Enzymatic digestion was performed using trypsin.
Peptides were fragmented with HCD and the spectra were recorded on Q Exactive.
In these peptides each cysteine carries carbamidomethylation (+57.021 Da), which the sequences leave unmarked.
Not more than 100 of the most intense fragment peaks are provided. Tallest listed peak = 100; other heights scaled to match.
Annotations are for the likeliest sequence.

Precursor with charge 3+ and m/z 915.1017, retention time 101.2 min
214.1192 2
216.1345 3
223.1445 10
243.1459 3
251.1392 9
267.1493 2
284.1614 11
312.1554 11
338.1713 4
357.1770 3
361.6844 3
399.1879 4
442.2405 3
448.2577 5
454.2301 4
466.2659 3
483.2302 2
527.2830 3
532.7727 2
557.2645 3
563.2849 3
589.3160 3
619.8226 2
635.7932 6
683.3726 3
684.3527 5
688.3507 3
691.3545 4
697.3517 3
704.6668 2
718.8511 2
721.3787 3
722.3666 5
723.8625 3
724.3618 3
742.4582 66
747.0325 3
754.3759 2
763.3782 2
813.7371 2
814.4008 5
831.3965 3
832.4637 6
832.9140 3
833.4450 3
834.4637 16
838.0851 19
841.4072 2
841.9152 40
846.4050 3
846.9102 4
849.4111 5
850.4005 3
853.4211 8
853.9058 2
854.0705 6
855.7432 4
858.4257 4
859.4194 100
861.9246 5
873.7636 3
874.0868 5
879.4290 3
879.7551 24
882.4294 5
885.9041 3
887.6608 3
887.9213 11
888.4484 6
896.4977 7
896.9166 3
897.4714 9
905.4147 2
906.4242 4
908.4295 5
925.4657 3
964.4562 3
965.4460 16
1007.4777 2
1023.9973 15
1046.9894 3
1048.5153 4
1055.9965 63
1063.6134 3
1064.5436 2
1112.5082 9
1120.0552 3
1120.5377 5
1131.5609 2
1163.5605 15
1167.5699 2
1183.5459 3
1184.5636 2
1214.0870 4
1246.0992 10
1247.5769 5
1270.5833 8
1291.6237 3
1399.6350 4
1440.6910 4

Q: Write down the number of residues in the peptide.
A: Residue count: 25.

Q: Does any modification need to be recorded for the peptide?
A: Yes, it carries acetylation on the N-terminus, oxidation on M1 and oxidation on M21.

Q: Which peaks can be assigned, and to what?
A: 722.37 y6, 361.68 y6(2+), 908.43 y8 +GE, 965.45 y9 +G, 483.23 y9(2+), 1112.51 y10 +F, 1183.55 y11 +A, 1270.58 y12 +S, 635.79 y12(2+), 1399.64 y13 +E, 849.41 y16(2+) +ANL, 1007.48 y19(2+) +STQ, 1056.00 y20(2+) +P, 1120.06 y21(2+) +K, 1163.56 y22(2+) +S, 813.74 y23(3+) +L, 1048.52 y10-64, 1024.00 y20-64(2+), 1046.99 y20-18(2+), 1131.56 y22-64(2+), 1167.57 b11-64, 357.18 NLE internal

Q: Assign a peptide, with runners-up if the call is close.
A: [Acetyl]-M[Oxidation]DLSKPSTQANLESAFGGESM[Oxidation]ANRK [fairly confident]